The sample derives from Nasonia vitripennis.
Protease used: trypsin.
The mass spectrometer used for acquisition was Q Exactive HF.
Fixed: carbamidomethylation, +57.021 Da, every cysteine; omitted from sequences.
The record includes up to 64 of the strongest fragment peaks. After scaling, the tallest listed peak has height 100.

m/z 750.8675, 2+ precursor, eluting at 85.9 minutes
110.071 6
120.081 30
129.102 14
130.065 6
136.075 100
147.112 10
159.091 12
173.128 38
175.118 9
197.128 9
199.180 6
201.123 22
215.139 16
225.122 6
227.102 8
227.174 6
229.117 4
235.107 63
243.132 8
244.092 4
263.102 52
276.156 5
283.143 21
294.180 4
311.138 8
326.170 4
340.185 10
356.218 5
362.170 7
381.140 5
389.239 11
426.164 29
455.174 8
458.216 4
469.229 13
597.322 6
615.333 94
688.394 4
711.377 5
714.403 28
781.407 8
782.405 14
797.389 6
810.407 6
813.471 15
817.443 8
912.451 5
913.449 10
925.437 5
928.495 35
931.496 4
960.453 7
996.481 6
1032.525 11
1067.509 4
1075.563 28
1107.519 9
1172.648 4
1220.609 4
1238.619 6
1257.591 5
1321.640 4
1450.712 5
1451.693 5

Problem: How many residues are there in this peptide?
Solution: 12 residues long.

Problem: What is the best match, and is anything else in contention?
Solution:
1) DFYFDVVPELEK	firm, 99%

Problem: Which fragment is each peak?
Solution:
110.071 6 unassigned
120.081 30 imm(F)
129.102 14 y1-H2O
130.065 6 unassigned
136.075 100 imm(Y)
147.112 10 y1
159.091 12 unassigned
173.128 38 unassigned
175.118 9 unassigned
197.128 9 int(VP)
199.180 6 unassigned
201.123 22 unassigned
215.139 16 int(EL-CO)
225.122 6 int(EL-H2O)
227.102 8 int(PE)
227.174 6 unassigned
229.117 4 unassigned
235.107 63 a2
243.132 8 int(EL)
244.092 4 unassigned
263.102 52 b2
276.156 5 y2
283.143 21 int(FY-CO)
294.180 4 unassigned
311.138 8 int(FY)
326.170 4 int(VPE)
340.185 10 int(PEL)
356.218 5 unassigned
362.170 7 int(FDV)
381.140 5 unassigned
389.239 11 y3
426.164 29 b3
455.174 8 unassigned
458.216 4 unassigned
469.229 13 int(PELE)
597.322 6 y5-H2O
615.333 94 y5
688.394 4 unassigned
711.377 5 unassigned
714.403 28 y6
781.407 8 unassigned
782.405 14 unassigned
797.389 6 unassigned
810.407 6 unassigned
813.471 15 y7
817.443 8 unassigned
912.451 5 unassigned
913.449 10 unassigned
925.437 5 unassigned
928.495 35 y8
931.496 4 unassigned
960.453 7 unassigned
996.481 6 unassigned
1032.525 11 unassigned
1067.509 4 unassigned
1075.563 28 y9
1107.519 9 unassigned
1172.648 4 unassigned
1220.609 4 y10-H2O
1238.619 6 y10
1257.591 5 unassigned
1321.640 4 unassigned
1450.712 5 unassigned
1451.693 5 unassigned

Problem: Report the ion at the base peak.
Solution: The m/z 136.075 peak is imm(Y), meaning the immonium ion of tyrosine.

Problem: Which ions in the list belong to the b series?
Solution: b2 and b3.

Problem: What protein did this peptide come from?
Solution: Uncharacterized protein (100124169, A0A7M7GD94), residues 240 to 251.

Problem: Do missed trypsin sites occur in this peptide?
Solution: No missed sites.